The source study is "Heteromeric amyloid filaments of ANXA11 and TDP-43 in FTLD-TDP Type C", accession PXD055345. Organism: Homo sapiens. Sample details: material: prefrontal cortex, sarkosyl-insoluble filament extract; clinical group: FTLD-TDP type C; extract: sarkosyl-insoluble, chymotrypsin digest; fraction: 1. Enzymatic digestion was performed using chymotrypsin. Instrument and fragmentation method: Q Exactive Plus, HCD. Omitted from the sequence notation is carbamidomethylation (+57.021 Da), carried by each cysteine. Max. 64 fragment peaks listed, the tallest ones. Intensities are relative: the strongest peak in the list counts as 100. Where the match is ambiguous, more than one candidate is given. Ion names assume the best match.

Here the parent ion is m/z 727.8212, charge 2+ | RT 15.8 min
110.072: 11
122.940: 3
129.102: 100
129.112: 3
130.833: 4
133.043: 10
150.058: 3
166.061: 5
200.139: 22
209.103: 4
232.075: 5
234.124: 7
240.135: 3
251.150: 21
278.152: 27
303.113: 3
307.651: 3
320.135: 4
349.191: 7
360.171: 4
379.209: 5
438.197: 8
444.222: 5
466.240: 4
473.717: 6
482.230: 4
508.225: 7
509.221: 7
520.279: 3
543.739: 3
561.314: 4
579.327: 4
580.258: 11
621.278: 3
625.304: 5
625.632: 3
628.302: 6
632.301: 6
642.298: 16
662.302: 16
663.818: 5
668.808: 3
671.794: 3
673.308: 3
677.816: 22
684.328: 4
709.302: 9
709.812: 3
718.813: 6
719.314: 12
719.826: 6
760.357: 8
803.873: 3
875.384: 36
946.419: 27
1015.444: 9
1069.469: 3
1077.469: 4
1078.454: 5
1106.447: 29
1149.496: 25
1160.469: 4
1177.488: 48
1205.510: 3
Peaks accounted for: a1 = 129.112, Imm-C(cam) = 133.043, y1 = 150.058, y2 = 278.152, internal ACA = 303.113, b6-H2O++ = 307.651, y3 = 349.191, internal CAK = 360.171, b8++ = 438.197, b4 = 444.222, b9++ = 473.717, y4 = 509.221, y5 = 580.258, b6 = 632.301, precursor-H2O++ = 718.813, precursor-NH3++ = 719.314, b7 = 760.357, b8 = 875.384, b9 = 946.419, a10 = 1078.454, b10 = 1106.447, a11 = 1149.496, b11-NH3 = 1160.469, b11 = 1177.488
Rank 1: RGTESTQDACAKM, 99%
Modifications: only the fixed ones; Elemental formula: C55H95N19O23S2; Calculated monoisotopic mass: 1453.6290 Da; Explained intensity: 46%; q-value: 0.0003; Precursor neutral mass: 1453.628 Da; Peptide ends: one end was not made by the enzyme; Order taken from the database: R1-E4, S5-T6